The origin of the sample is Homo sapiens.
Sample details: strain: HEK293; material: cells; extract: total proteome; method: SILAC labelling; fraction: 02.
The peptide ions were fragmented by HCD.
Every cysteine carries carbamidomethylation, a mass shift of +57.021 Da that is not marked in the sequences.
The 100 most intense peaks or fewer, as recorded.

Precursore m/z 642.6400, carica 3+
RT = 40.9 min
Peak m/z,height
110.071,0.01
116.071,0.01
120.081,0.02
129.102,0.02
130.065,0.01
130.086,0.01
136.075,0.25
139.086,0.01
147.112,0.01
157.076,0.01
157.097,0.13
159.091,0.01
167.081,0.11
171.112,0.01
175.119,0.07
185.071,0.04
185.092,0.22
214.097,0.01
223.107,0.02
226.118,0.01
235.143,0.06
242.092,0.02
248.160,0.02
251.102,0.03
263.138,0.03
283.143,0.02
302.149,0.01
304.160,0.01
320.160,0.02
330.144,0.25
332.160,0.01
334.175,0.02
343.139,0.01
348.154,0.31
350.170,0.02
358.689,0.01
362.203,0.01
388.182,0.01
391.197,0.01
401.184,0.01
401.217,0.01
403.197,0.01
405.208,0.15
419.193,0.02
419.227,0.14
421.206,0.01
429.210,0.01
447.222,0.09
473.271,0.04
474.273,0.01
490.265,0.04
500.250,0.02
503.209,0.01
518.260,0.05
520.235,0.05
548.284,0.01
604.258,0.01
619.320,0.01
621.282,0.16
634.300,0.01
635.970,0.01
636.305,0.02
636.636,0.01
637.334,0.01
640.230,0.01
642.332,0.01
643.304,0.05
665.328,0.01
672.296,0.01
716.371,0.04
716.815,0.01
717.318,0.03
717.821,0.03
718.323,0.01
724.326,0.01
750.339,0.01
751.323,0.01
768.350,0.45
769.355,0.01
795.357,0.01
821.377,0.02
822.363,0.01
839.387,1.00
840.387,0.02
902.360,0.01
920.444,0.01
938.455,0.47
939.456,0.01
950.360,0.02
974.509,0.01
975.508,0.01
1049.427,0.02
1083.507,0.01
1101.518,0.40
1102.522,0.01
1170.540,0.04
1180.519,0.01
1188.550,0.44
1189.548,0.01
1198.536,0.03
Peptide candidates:
  [Gln->pyro-Glu]-QGNRTTPSYVAFTDTER (confidence 90%)
PTMs: cyclisation to pyroglutamate on the N-terminus | Elemental formula: C82H124N24O30 | Calculated monoisotopic mass: 1924.8915 Da | Error: +3.5 ppm | Share of listed intensity explained: 87% | Backbone bonds with an ion: 10 of 16 | Measured neutral mass: 1924.898 Da
What each peak is: 120.081 immonium F, 136.075 immonium Y, 157.097 int. PS-CO, 167.081 int. PS-H2O, 171.112 int. VA, 175.119 y1, 185.092 int. PS, 223.107 int. SY-CO, 235.143 int. YV-CO, 251.102 int. SY, 263.138 int. YV, 302.149 int. AFT-H2O, 304.160 y2, 320.160 int. AFT, 330.144 int. PSY-H2O, 332.160 int. SYV-H2O, 334.175 int. YVA, 348.154 int. PSY, 350.170 int. SYV, 388.182 y3-NH3, 405.208 y3, 419.227 int. VAFT, 421.206 int. SYVA, 447.222 int. PSYV, 503.209 y4-NH3, 518.260 int. PSYVA, 520.235 y4, 604.258 y5-NH3, 621.282 y5, 634.300 y11-H2O++, 665.328 int. PSYVAF, 750.339 y6-H2O, 751.323 y6-NH3, 768.350 y6, 769.355 y6 M+1, 821.377 y7-H2O, 822.363 y7-NH3, 839.387 y7, 840.387 y7 M+1, 920.444 y8-H2O, 938.455 y8, 939.456 y8 M+1, 1083.507 y9-H2O, 1101.518 y9, 1102.522 y9 M+1, 1170.540 y10-H2O, 1188.550 y10, 1189.548 y10 M+1